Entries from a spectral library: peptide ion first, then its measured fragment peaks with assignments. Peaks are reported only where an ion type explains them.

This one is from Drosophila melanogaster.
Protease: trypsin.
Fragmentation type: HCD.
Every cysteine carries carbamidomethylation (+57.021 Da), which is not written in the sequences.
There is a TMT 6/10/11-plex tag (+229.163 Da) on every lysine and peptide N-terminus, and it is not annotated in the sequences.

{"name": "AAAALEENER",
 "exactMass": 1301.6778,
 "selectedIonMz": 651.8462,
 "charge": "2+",
 "peak_list": {"102.055": [0.25, "imm(E)"], "112.087": [0.10, "imm(R-NH3)"], "115.087": [0.13, "internal AA-CO"], "143.082": [0.19, "internal AA"], "157.134": [0.08, "internal AL-CO"], "158.092": [0.22, "y1-NH3"], "175.119": [0.65, "y1"], "185.129": [0.09, "internal AL"], "214.119": [0.33, "internal AAA"], "215.139": [0.07, "internal LE-CO"], "216.098": [0.06, "internal EN-CO"], "226.082": [0.15, "internal EN-H2O"], "230.170": [0.90, "intact tag"], "241.082": [0.10, "internal EE-H2O"], "243.134": [0.10, "internal LE"], "244.093": [0.08, "internal EN"], "256.166": [0.07, "internal AAL"], "259.093": [0.06, "internal EE"], "273.212": [0.26, "a1"], "287.135": [0.06, "y2-NH3"], "301.207": [0.39, "b1"], "304.162": [0.08, "y2"], "314.171": [0.06, "internal ALE"], "344.250": [0.09, "a2"], "372.244": [0.36, "b2"], "401.178": [0.12, "y3-NH3"], "415.287": [0.09, "a3"], "418.204": [0.19, "y3"], "443.281": [0.65, "b3"], "486.324": [0.10, "a4"], "514.319": [1.00, "b4"], "547.246": [0.17, "y4"], "627.403": [0.27, "b5"], "756.445": [0.21, "b6"], "789.375": [0.07, "y6"], "860.412": [0.07, "y7"], "931.447": [0.06, "y8"]}}
Certainty: 99%

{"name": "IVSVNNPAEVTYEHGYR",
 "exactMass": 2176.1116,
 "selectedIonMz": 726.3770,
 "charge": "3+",
 "peak_list": {"110.072": [0.59, "imm(H)"], "136.076": [0.32, "imm(Y)"], "141.103": [0.25, "internal PA-CO"], "158.093": [0.09, "y1-NH3"], "169.097": [0.35, "internal PA"], "175.119": [0.32, "y1"], "183.113": [0.07, "internal VT-H2O"], "195.088": [0.14, "internal HG"], "201.124": [0.11, "internal VT"], "212.103": [0.14, "internal NP"], "221.093": [0.07, "internal GY"], "229.094": [0.13, "internal NN"], "230.170": [0.59, "intact tag"], "249.099": [0.07, "internal EH-H2O"], "267.109": [0.09, "internal EH"], "298.140": [0.35, "internal PAE"], "315.260": [0.25, "a1"], "343.255": [0.47, "b1"], "358.152": [0.08, "internal HGY"], "395.205": [0.21, "y3"], "442.324": [0.44, "b2"], "511.346": [0.23, "b3-H2O"], "515.236": [0.11, "y4-NH3"], "529.356": [0.86, "b3"], "532.264": [0.50, "y4"], "600.430": [0.13, "a4"], "610.414": [0.16, "b4-H2O"], "628.425": [0.57, "b4"], "661.307": [0.21, "y5"], "714.474": [0.09, "a5"], "742.468": [0.96, "b5"], "824.370": [0.23, "y6"], "828.516": [0.15, "a6"], "839.485": [0.24, "b6-NH3"], "856.511": [1.00, "b6"], "908.394": [0.08, "y7-NH3"], "925.418": [0.56, "y7"], "1024.486": [0.38, "y8"], "1135.522": [0.12, "y9-H2O"], "1136.519": [0.14, "y9-H2O iso1"], "1153.530": [0.36, "y9"], "1154.534": [0.49, "y9 iso1"], "1224.565": [0.18, "y10"], "1225.569": [0.20, "y10 iso1"], "1321.618": [0.13, "y11"], "1322.620": [0.22, "y11 iso1"]}}
Certainty: 99%

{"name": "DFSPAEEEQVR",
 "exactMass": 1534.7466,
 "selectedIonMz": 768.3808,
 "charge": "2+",
 "peak_list": {"101.071": [0.11, "imm(Q)"], "102.055": [0.25, "imm(E)"], "112.087": [0.12, "imm(R-NH3)"], "120.081": [0.17, "imm(F)"], "141.102": [0.13, "internal PA-CO"], "157.097": [0.07, "internal SP-CO"], "158.093": [0.33, "y1-NH3"], "169.097": [0.30, "internal PA"], "175.119": [0.70, "y1"], "185.092": [0.08, "internal SP"], "201.087": [0.08, "internal AE"], "230.170": [0.49, "intact tag"], "235.108": [0.06, "internal FS"], "240.098": [0.13, "internal EQ-H2O"], "241.082": [0.27, "internal EE-H2O"], "256.129": [0.12, "internal SPA"], "257.161": [0.13, "y2-NH3"], "258.109": [0.14, "internal EQ"], "259.093": [0.21, "internal EE"], "274.187": [0.13, "y2"], "298.140": [0.39, "internal PAE"], "345.197": [1.00, "b1"], "369.140": [0.13, "internal EEQ-H2O"], "385.171": [0.07, "internal SPAE"], "385.219": [0.07, "y3-NH3"], "387.151": [0.08, "internal EEQ"], "402.246": [0.22, "y3"], "427.182": [0.24, "internal PAEE"], "464.270": [0.29, "a2"], "492.265": [0.32, "b2"], "531.289": [0.23, "y4"], "551.303": [0.23, "a3"], "556.225": [0.15, "internal PAEEE"], "561.287": [0.16, "b3-H2O"], "579.298": [0.58, "b3"], "660.330": [0.16, "y5"], "684.284": [0.11, "internal PAEEEQ"], "719.393": [0.14, "a5"], "747.389": [0.24, "b5"], "848.436": [0.11, "a6"], "876.430": [0.29, "b6"], "957.463": [0.14, "y8"], "1005.475": [0.17, "b7"], "1044.496": [0.06, "y9"], "1191.563": [0.28, "y10"]}}
Certainty: 99%

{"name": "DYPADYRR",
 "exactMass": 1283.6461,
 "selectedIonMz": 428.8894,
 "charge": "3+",
 "peak_list": {"112.087": [0.11, "imm(R-NH3)"], "136.076": [0.67, "imm(Y)"], "157.109": [0.03, "y1-H2O"], "158.093": [0.07, "y1-NH3"], "169.098": [0.03, "internal PA"], "175.119": [0.54, "y1"], "230.171": [0.23, "intact tag"], "239.133": [0.11, "y3-NH3 2+"], "247.646": [1.00, "y3 2+"], "284.125": [0.04, "internal PAD"], "305.160": [0.03, "y4 2+"], "314.195": [0.09, "y2-NH3"], "320.172": [0.06, "internal YR"], "331.220": [0.03, "y2"], "345.198": [0.49, "b1"], "380.691": [0.05, "y6-NH3 2+"], "389.205": [0.17, "y6 2+"], "470.737": [0.11, "y7 2+"], "477.258": [0.10, "y3-NH3"], "480.267": [0.22, "a2"], "494.285": [0.04, "y3"], "508.262": [0.45, "b2"], "592.285": [0.10, "y4-NH3"], "603.291": [0.03, "internal PADYR"], "605.314": [0.04, "b3"], "648.358": [0.03, "a4"], "663.322": [0.09, "y5-NH3"], "676.351": [0.04, "b4"], "760.375": [0.06, "y6-NH3"], "791.379": [0.15, "b5"]}}
Certainty: 99%

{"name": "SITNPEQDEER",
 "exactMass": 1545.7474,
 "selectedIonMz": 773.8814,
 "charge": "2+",
 "peak_list": {"112.087": [0.11, "imm(R-NH3)"], "158.093": [0.23, "y1-NH3"], "175.119": [0.79, "y1"], "230.170": [1.00, "intact tag"], "289.207": [0.09, "a1"], "304.162": [0.17, "y2"], "317.203": [0.21, "b1"], "402.292": [0.09, "a2"], "430.287": [0.17, "b2"], "433.205": [0.19, "y3"], "531.335": [0.15, "b3"], "645.378": [0.26, "b4"], "902.385": [0.10, "y7"]}}
Certainty: 99%